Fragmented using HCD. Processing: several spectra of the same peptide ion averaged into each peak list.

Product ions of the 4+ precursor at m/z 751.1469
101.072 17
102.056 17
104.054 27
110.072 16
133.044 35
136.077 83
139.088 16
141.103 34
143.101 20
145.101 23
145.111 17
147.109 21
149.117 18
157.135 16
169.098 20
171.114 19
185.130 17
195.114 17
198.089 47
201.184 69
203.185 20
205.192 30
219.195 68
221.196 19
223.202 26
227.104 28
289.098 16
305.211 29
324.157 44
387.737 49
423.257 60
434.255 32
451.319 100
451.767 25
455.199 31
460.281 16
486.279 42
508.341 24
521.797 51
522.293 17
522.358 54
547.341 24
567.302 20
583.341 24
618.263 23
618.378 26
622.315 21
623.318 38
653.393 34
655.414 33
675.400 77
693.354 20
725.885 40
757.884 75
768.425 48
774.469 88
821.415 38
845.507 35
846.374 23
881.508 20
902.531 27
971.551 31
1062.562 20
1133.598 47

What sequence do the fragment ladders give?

For precursor m/z 751.1469 and charge 4+: neutral mass 3000.558 Da.

y-ion ladder, read starting at the C-terminus, from H2O plus a proton (19.018):
y1 451.319: +432.301 = K(+304.21)
y2 522.358: +71.039 = A
y3 653.393: +131.035 = M
y4 768.425: +115.032 = D
y5 881.508: +113.083 = L/I
Delta mass, final y ion to intact peptide (MH+): 2120.06 = a gap (residues unknown)

b ladder, starting at 1.007 for a proton, read from the N-terminus:
b1 434.255: +433.248 = E with the terminal +304.21
b2 547.341: +113.086 = L/I
b3 618.378: +71.037 = A
b4 675.400: +57.022 = G
b5 774.469: +99.069 = V
b6 845.507: +71.038 = A
b7 902.531: +57.024 = G
b ion 1062.562: +160.031 = perhaps C + G (order unknown)
b ion 1133.598: +71.036 = A

Across the two ladders, b 1133.598 to the complement of y 881.508: 987.47 = a gap (residues unknown)

Partial sequence: [+304.2054]-ELAGVAG[gap 160.031]A[gap 987.47]LDMAK[+304.2054]. Read L as L or I.

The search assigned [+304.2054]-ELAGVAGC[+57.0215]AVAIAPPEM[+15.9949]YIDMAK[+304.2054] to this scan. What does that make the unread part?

160.031 = C[+57.0215] (calculated 160.031)
987.47 = VAIAPPEM[+15.9949]Y (calculated 987.474)
Peptide mass: 3000.558 Da (calculated).

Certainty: almost certain, 99%
Fragment matches: 102.056 Imm-E; 104.054 Imm-M; 133.044 Imm-C(cam); 136.077 Imm-Y; 289.098 internal AGC[+57.0215]; 305.211 tag ion; 324.157 internal PPE; 434.255 b1; 451.319 y1; 522.358 y2; 547.341 b2; 618.378 b3; 653.393 y3; 675.400 b4; 725.885 y10-CH4SO++; 757.884 y10++; 768.425 y4; 774.469 b5; 845.507 b6; 881.508 y5; 902.531 b7; 1062.562 b8; 1133.598 b9